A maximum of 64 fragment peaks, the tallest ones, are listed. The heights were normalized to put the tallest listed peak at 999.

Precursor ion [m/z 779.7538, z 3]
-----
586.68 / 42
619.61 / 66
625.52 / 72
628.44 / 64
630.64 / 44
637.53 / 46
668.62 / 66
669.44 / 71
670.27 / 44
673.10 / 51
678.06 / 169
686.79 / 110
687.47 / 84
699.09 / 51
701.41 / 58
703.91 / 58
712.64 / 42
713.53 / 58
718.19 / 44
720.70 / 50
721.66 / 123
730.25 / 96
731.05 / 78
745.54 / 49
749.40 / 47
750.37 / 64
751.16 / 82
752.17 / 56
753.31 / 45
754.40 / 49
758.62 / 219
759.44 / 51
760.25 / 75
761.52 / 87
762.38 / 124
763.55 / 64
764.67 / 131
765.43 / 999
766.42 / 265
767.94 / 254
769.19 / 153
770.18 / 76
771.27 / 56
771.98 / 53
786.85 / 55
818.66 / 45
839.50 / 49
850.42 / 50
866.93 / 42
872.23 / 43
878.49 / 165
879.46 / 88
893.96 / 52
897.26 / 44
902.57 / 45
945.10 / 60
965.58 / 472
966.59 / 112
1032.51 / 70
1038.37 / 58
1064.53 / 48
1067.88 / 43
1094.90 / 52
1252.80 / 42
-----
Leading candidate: TKINLSNQSVSTVSLPFLGM[Oxidation]GK - highly likely, 90%
PTMs: oxidation on M20 | Elemental formula: C102H173N27O33S | Monoisotopic mass: 2336.2410 Da | Precursor mass error: -0.6 ppm | Cleavages seen: 5 of 21 | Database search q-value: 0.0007 | Species: Mesomycoplasma hyopneumoniae | Precursor neutral mass: 2336.240 Da
Marked peaks:
b13-H2O++ 678.06
b13++ 686.79
b14-H2O++ 721.66
b14++ 730.25
y7 765.43
y7 isotope 766.42
y8 878.49
y8 isotope 879.46
y9 965.58
y9 isotope 966.59
y10 1064.53
y12 1252.80

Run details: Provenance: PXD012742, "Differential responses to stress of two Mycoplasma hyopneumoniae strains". The study covers Mesomycoplasma hyopneumoniae J and Mesomycoplasma hyopneumoniae 7448. Sample conditions: strain: 7448; treatment: control (no stress). enzyme=trypsin. Fragmentation by CID; spectra measured on LTQ Orbitrap Elite. MS2 resolution: low (0.5 m/z tolerance).